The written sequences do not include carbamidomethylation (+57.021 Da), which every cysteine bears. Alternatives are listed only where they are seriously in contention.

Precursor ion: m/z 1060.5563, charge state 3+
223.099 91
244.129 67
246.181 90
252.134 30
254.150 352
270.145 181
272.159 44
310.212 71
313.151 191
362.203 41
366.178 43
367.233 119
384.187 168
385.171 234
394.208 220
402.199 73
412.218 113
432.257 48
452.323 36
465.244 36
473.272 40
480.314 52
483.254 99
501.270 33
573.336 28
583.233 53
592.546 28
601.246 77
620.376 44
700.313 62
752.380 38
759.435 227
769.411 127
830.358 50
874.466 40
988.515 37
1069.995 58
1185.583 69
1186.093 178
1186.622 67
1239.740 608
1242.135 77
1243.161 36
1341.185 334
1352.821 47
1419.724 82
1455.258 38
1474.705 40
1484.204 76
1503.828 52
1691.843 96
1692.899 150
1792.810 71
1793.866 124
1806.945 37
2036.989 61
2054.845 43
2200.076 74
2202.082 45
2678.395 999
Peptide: VTAASAPVLGIYETDSTGFLAQLDVRDLEK [high, 90%]
Molecular formula: C141H227N35O48; Calculated mass: 3178.6398 Da; Error: +2.3 ppm; Bond coverage: 11 of 29; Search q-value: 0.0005; From protein: NAD kinase (nadK, A0A060HGP1); Species: Nitrososphaera viennensis
Peak labels: 254.15 b3-H2O | 272.16 b3 | 412.22 b5-H2O | 473.27 a6 | 483.25 b6-H2O | 501.27 b6 | 759.44 y6 | 874.47 y7 | 1185.58 y21²⁺ | 1186.09 y21²⁺ iso1 | 1186.62 y10 | 1242.14 y22²⁺ | 1503.83 y13 | 1806.95 y16 | 2036.99 y18 | 2200.08 y19

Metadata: The sample was prepared from Nitrososphaera viennensis EN76. Conditions of this sample: strain: EN76; material: cells; treatment: copper limitation (TETA chelator); time: 13 days; extract: TRIzol protein extract. The proteins had been digested by trypsin. Instrument = Q Exactive Plus. Charge deconvolution was applied to those fragments whose charge was readable.